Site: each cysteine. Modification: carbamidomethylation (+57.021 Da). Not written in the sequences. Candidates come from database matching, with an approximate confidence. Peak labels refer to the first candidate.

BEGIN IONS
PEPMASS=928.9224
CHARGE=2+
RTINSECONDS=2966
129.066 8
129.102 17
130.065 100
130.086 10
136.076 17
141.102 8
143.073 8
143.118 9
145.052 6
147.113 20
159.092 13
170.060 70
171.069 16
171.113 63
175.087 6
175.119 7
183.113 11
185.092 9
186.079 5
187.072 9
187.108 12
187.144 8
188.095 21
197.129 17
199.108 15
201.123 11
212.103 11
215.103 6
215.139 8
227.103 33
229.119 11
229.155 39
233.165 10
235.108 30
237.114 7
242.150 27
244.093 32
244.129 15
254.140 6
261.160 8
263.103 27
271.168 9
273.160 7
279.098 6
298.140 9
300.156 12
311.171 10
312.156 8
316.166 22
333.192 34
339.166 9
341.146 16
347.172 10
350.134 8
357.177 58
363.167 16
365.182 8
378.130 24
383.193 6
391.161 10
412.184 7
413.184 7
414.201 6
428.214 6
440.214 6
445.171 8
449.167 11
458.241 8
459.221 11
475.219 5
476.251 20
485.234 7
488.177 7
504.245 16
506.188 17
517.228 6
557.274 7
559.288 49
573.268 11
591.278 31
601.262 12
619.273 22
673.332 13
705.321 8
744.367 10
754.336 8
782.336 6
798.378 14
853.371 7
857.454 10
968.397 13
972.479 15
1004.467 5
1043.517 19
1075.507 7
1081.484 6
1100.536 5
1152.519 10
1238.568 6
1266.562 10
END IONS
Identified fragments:
* 147.113 = y1 +K
* 365.182 = y2 +W(diox)
* 591.278 = y4 +PE
* 705.321 = y5 +N
* 1004.467 = y8 +DLA
* 1075.507 = y9 +A
* 1238.568 = y10 +Y
* 171.113 = b2 +LG
* 242.150 = b3 +A
* 357.177 = b4 +D
* 504.245 = b5 +F
* 619.273 = b6 +D
* 782.336 = b7 +Y
* 853.371 = b8 +A
* 968.397 = b9 +D
* 1081.484 = b10 +L
* 1152.519 = b11 +A
* 1266.562 = b12 +N
* 129.102 = y1-H2O
* 130.086 = y1-NH3
* 347.172 = y2-H2O
* 573.268 = y4-H2O
* 339.166 = b4-H2O
* 601.262 = b6-H2O
* 143.118 = a2
* 476.251 = a5
* 754.336 = a7
* 244.093 = int(GAD)
* 300.156 = int(ADL)
* 341.146 = int(NPE)
* 350.134 = int(DYA)
* 378.130 = int(DFD)
* 391.161 = int(GADF)
* 412.184 = int(ANPE)
* 414.201 = int(DLAN)
* 445.171 = int(PEW(diox))
* 449.167 = int(ADFD)
* 136.076 = immonium Y
* 159.092 = immonium W
Match: LGADFDYADLANPEW(diox)K, 70%

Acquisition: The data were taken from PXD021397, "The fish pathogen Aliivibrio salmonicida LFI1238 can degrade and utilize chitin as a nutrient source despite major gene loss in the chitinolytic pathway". This one is from Aliivibrio salmonicida LFI1238. Sample conditions: strain: LFI1238; medium: minimal medium with 1% beta-chitin as sole carbon source; time: mid-exponential phase. Enzyme used for proteolysis: trypsin. The spectra come from Q Exactive, and fragmentation was by HCD.